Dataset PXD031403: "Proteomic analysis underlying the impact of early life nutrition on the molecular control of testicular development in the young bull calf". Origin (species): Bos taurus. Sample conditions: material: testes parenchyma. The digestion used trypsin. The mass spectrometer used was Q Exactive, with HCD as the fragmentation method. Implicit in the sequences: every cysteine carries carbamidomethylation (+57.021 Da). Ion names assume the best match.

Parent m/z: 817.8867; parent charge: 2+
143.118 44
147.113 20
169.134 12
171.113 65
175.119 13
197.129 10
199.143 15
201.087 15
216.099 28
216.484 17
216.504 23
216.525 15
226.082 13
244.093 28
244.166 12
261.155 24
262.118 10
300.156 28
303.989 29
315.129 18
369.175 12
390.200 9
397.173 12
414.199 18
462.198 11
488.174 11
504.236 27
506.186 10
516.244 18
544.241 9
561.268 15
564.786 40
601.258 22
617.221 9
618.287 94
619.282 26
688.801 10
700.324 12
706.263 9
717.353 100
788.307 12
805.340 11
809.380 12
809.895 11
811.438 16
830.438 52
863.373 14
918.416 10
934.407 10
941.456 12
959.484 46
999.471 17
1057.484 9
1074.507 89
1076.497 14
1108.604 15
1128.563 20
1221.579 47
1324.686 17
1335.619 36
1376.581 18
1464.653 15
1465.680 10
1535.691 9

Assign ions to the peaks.
143.118 a2; 147.113 y1; 171.113 b2; 201.087 internal AE; 216.099 internal EN-CO; 226.082 internal EN-H2O; 244.093 internal EN; 261.155 y2; 262.118 internal NF; 300.156 b3; 315.129 internal AEN; 390.200 y3; 397.173 b4-NH3; 414.199 b4; 462.198 internal AENF; 504.236 y4; 506.186 internal ENFD; 544.241 b5-NH3; 561.268 b5; 601.258 y5-NH3; 618.287 y5; 700.324 y6-NH3; 717.353 y6; 788.307 b7-NH3; 805.340 b7; 809.380 precursor-NH3(2+); 830.438 y7; 918.416 b8; 941.456 y8-H2O; 959.484 y8; 999.471 b9-H2O; 1057.484 y9-NH3; 1074.507 y9; 1221.579 y10; 1335.619 y11; 1464.653 y12; 1535.691 y13

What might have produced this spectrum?
1) VAENFDEIVNNENK [99%]

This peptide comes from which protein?
Protein disulfide-isomerase A3 (PDIA3, P38657), residues 382 to 395.